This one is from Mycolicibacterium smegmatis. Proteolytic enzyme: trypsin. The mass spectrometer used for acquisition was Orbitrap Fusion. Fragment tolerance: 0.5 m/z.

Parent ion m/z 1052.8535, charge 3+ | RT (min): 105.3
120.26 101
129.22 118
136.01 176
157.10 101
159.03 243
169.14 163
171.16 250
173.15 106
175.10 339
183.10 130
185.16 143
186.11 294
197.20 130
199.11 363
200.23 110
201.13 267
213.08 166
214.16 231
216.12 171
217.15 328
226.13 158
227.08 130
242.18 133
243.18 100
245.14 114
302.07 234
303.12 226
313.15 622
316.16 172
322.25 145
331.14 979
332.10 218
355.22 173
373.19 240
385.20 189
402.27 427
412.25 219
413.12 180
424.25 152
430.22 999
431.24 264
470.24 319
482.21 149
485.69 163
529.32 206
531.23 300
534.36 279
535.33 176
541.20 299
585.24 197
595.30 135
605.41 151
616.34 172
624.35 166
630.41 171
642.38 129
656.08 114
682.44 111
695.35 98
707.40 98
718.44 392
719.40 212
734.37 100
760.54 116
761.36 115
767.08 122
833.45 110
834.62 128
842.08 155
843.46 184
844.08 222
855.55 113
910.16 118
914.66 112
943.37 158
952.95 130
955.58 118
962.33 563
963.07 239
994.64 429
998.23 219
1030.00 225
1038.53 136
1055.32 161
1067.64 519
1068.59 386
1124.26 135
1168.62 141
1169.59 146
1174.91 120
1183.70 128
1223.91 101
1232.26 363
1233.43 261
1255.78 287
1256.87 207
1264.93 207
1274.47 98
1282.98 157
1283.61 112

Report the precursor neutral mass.
3155.539 Da, from (m/z − 1.00728) × 3.

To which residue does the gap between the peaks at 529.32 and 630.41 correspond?
The match is threonine (T): gap 101.09, residue mass 101.05.

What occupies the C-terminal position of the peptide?
Arginine (R)

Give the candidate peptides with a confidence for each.
DTNVVTPSGLDAPGM(ox)PFWSTPHDLAVIFR
Conf.: near certain, 99%
Other contenders: none in contention

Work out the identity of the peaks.
y1-H2O (157.10); Imm-W (159.03); y1 (175.10); b2-H2O (199.11); b2 (217.15); b3-H2O (313.15); y2 (322.25); b3 (331.14); a4 (402.27); b4-H2O (412.25); b4 (430.22); b4 M+1 (431.24); b5 (529.32); y4 (534.36); y5 (605.41); b6 (630.41); y6 (718.44); y6 M+1 (719.40); y7 (833.45); y18 2+ (1030.00); y9 (1067.64); y9 M+1 (1068.59); y10 (1168.62); y11 (1255.78); y11 M+1 (1256.87)

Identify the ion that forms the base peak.
m/z 430.22 represents b4, namely the first 4 residues (DTNV), charge 1+.

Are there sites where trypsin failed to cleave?
None present.